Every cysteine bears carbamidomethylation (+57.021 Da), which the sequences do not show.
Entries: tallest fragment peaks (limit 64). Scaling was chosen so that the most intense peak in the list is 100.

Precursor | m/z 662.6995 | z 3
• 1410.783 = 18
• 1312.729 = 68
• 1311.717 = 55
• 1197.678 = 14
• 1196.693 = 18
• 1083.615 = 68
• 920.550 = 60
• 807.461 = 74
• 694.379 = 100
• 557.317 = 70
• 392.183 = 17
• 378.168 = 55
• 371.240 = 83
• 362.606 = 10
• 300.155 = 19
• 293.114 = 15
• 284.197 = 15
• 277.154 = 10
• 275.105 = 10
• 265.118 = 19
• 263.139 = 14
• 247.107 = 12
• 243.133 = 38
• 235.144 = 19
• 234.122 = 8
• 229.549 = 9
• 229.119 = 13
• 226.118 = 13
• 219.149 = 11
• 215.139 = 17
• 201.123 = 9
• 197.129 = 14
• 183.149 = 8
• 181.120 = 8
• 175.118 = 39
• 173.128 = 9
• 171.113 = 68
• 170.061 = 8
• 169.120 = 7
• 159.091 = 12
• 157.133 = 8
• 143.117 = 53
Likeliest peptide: LGLEYVDLYLIHWPVR
Confidence: 0.99
PTMs: none
Chemical formula: C97H144N22O23
Monoisotopic mass: 1985.0775 Da
Intensity explained: 89%
Species: Glycine max
Residues whose order the peaks leave open: L1-G2, E4-Y5, P14-V15
Identified fragments:
143.117  a2
159.091  immonium W
171.113  b2
175.118  y1
197.129  PV internal
201.123  DL-CO internal
215.139  LE-CO internal
229.119  DL internal
235.144  YV-CO internal
243.133  LE internal
263.139  YV internal
265.118  EY-CO internal
275.105  EY-H2O internal
277.154  LY internal
284.197  b3
293.114  EY internal
300.155  GLE internal
371.240  y3
378.168  YVD internal
392.183  EYV internal
557.317  y4
694.379  y5
807.461  y6
920.550  y7
1083.615  y8
1196.693  y9
1311.717  y10
1312.729  y10 isotope
1410.783  y11

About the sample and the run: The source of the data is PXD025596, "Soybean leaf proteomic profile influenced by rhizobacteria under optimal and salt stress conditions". This sample is of Glycine max origin. Experimental condition: material: leaf; setting: growth chamber, vermiculite; time: 28 days after planting. Proteolysis was carried out with trypsin. The mass spectrometer used for acquisition was Q Exactive HF.